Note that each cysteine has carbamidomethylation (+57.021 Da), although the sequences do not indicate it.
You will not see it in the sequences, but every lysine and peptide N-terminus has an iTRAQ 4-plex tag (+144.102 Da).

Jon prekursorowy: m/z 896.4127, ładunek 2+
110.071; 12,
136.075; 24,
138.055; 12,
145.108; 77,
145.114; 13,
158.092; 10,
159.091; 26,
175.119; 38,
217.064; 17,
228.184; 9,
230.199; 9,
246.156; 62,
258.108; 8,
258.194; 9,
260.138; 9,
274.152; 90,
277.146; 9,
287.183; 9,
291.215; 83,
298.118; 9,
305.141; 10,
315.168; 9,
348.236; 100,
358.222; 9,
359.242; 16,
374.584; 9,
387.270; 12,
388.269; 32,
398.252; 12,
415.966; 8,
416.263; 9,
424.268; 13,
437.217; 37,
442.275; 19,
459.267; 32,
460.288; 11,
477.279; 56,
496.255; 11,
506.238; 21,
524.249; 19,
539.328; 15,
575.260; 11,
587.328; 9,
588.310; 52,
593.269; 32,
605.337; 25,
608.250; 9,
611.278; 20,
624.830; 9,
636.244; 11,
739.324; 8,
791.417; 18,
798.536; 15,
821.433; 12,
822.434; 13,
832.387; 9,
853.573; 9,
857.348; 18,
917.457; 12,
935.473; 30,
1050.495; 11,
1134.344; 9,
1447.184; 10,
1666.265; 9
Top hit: EYSSMDGSWQEGK - fairly high, 90%
Modified residues: only the fixed ones
Theoretical neutral mass: 1790.8025 Da
Intensity explained: 64%
Bonds covered: 11 of 12
Protein match: Sphingosine-1-phosphate lyase 1 (Sgpl1, Q8R0X7)
Residues: 132-144
Observed mass: 1790.811 Da
Identified fragments: Y immonium = 136.08, tag ion = 145.11, W immonium = 159.09, a1 = 246.16, int. QE = 258.11, b1 = 274.15, y1 = 291.22, y2 = 348.24, b2 = 437.22, y3-18 = 459.27, y3 = 477.28, a3 = 496.26, b3-18 = 506.24, b3 = 524.25, y4-18 = 587.33, y4-17 = 588.31, b4-18 = 593.27, y4 = 605.34, b4 = 611.28, y5 = 791.42, b6 = 857.35, y7-18 = 917.46, y7 = 935.47, y8 = 1050.50

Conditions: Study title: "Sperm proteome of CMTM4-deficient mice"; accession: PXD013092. The sample analysed here came from Mus musculus. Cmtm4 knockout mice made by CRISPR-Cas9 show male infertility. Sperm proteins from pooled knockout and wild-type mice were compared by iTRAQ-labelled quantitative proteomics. Conditions of this sample: material: sperm; itraq mix: Cmtm4 knockout and wild type. The protein sample was treated with trypsin for digestion. Mass spectrometer: Q Exactive.